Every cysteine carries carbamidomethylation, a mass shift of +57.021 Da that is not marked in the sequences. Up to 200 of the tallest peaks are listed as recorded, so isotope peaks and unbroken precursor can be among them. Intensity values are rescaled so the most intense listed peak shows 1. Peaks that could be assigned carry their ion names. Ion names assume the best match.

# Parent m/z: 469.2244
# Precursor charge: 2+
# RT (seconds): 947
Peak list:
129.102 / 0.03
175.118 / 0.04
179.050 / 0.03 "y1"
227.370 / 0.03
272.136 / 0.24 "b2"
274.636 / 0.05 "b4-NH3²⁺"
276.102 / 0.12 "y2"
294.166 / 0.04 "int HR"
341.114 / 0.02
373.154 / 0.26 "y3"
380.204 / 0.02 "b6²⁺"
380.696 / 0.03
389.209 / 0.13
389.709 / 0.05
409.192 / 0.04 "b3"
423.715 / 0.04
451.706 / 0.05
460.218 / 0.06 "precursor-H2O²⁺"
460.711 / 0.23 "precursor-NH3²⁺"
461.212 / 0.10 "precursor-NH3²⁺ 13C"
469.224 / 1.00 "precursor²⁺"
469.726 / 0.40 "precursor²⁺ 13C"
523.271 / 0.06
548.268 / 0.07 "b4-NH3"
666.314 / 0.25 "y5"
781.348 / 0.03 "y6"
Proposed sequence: RDHRPPC
Certainty: 0.99
Other possibilities: none found
Elemental formula: C37H60N16O11S; Precursor error: -0.6 ppm; Matched intensity: 86%; Organism: Homo sapiens; Neutral mass: 936.434 Da; Cleavage: one end was not made by the enzyme; Order not shown by the fragments: none

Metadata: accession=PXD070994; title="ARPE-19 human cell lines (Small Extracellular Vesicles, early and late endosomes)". The biological material was derived from Homo sapiens. Experimental condition: strain: ARPE-19; material: late endosomes; genotype: wild type. Digestion of the proteins employed trypsin. The mass spectrometer used for acquisition was Q Exactive HF.